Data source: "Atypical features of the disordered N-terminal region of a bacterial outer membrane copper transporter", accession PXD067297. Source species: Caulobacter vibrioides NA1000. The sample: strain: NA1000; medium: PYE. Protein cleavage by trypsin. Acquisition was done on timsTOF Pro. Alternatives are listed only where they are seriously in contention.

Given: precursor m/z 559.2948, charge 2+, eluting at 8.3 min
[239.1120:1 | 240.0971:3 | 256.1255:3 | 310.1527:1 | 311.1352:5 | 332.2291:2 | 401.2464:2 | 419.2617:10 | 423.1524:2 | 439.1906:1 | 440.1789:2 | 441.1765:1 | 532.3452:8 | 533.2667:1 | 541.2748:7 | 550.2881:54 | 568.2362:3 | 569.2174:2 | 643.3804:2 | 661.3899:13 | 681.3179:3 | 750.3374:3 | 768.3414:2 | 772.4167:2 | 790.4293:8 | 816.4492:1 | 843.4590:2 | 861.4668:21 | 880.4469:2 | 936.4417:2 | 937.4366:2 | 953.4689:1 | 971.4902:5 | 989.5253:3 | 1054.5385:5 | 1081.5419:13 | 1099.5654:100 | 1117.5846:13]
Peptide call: QQAEEISK(+57.02)K (medium, 75%)
Measured neutral mass: 1116.575 Da
Explained peaks:
550.2881,parent-H2O(2+)
861.4668,y7
1117.5846,parent
661.3899,y5
419.2617,y3
532.3452,y4
790.4293,y6
311.1352,b3-NH3
989.5253,y8
240.0971,b2-NH3
568.2362,b5-H2O
681.3179,b6-H2O
569.2174,b5-NH3
440.1789,b4-NH3
332.2291,y2
772.4167,y6-H2O
643.3804,y5-H2O
843.4590,y7-H2O
401.2464,y3-H2O
310.1527,b3-H2O
953.4689,b8-H2O
439.1906,b4-H2O
239.1120,b2-H2O